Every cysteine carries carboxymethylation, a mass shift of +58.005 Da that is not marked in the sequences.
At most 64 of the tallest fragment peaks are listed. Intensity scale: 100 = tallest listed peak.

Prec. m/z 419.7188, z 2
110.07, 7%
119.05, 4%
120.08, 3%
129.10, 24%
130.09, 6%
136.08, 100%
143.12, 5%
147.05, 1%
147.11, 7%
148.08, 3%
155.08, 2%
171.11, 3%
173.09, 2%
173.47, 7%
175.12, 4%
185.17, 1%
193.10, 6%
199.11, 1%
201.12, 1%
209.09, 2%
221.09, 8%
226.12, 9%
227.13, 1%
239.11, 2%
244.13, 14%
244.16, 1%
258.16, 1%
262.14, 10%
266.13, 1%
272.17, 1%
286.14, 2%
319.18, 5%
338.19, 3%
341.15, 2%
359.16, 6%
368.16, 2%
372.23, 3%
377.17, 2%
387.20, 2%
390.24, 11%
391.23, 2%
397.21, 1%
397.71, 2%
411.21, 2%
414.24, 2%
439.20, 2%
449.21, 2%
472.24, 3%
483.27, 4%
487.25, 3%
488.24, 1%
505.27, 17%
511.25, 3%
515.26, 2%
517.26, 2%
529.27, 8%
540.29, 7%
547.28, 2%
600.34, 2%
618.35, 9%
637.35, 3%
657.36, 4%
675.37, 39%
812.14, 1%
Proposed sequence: YGIDKDK
ID confidence: 99%
Chemical formula: C37H59N9O13
Share of listed intensity explained: 73%
Protein: Src substrate cortactin (CTTN, Q14247)
Residues: 199-205
Measured neutral mass: 837.423 Da
Order taken from the database: none
Ion assignments:
m/z 129.10: y1-18
m/z 130.09: y1-17
m/z 136.08: imm Y
m/z 143.12: int(GI-28)
m/z 147.11: y1
m/z 171.11: int(GI)
m/z 193.10: a2
m/z 221.09: b2
m/z 244.13: y2-18
m/z 262.14: y2
m/z 286.14: int(GID)
m/z 338.19: y6(2+)
m/z 359.16: int(DKD)
m/z 372.23: y3-18
m/z 390.24: y3
m/z 411.21: parent-17(2+)
m/z 414.24: int(GIDK)
m/z 449.21: b4
m/z 472.24: int(IDKD)
m/z 487.25: y4-18
m/z 488.24: y4-17
m/z 505.27: y4
m/z 600.34: y5-18
m/z 618.35: y5
m/z 657.36: y6-18
m/z 675.37: y6

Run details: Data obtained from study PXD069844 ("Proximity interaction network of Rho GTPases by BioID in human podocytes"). The sample under study is from Homo sapiens. Conditions of this sample: material: immortalized podocytes, streptavidin pulldown; treatment: BioID bait Rac1; genotype: wild type. Enzyme: trypsin. Mass spectrometer: Orbitrap Fusion.